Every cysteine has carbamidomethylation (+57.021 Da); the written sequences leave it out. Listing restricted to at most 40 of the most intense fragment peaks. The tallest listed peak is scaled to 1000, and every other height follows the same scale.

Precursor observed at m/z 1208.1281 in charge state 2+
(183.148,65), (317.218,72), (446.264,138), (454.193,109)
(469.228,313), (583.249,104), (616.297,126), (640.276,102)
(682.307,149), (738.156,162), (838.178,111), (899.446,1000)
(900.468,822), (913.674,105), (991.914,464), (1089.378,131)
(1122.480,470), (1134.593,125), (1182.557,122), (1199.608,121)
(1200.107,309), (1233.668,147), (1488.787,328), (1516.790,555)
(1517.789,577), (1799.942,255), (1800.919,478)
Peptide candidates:
1) FPLEEPGPRPLPWPPGSDEVAK 0.90
Modifications: none
Precursor mass error: +6.0 ppm
Share of listed intensity explained: 64%
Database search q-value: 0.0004
Protein's organism: Homo sapiens
Measured neutral mass: 2414.242 Da
Order not shown by the fragments: P2-E5, P6-L11, P12-W13, P14-D18, V20-K22
Explained peaks:
| m/z | ion |
|---|---|
| 317.218 | y3 |
| 446.264 | y4 |
| 899.446 | y9 |
| 1182.557 | y11 |
| 1799.942 | y17 |
| 900.468 | y17^2 |
| 1134.593 | y21^2 |
| 616.297 | b5 |
| 1233.668 | b11 |
| 1516.790 | b13 |
| 1199.608 | p-NH3^2 |
| 454.193 | int. PPGSD |
| 469.228 | int. PLEE |
| 1200.107 | p-NH3^2 13C |
| 1517.789 | b13 13C |

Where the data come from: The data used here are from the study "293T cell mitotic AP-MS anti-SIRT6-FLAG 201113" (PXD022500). The sample originates from Homo sapiens. Experimental condition: strain: HEK293T; material: cells; treatment: paclitaxel (mitotic arrest); time: mitosis; medium: DMEM with 10% fetal bovine serum; extract: anti-FLAG immunoprecipitation, in-gel digest. Proteins were digested with trypsin. The fragmentation method was HCD, and the measurements were made on Q Exactive HF.